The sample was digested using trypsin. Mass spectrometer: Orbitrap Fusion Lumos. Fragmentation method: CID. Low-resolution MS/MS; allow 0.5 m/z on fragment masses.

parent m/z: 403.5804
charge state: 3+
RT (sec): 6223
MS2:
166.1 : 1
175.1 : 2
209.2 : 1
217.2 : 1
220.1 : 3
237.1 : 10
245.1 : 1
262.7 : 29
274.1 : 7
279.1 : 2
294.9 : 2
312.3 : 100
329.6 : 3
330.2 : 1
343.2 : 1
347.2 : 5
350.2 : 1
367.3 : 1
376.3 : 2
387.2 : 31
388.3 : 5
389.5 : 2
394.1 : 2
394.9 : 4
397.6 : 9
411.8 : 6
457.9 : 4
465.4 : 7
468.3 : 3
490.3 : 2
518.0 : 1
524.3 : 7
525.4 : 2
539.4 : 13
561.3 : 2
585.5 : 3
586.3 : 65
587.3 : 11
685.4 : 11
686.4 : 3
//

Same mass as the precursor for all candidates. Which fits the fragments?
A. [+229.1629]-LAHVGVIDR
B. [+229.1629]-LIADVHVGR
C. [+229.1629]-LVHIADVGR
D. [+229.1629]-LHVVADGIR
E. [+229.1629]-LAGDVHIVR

Candidate E. A count of matched b and y ions gives 4 for A, 5 for B, 5 for C, 3 for D and 12 for E.

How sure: almost certain, 99%
Annotation: 175.1 = y1, 262.7 = y4^2+, 274.1 = y2, 312.3 = y5^2+, 387.2 = y3, 388.3 = y3 isotope, 397.6 = parent-H2O^3+, 411.8 = b6^2+, 468.3 = b7^2+, 524.3 = y4, 525.4 = y4 isotope, 586.3 = b4, 587.3 = b4 isotope, 685.4 = b5, 686.4 = b5 isotope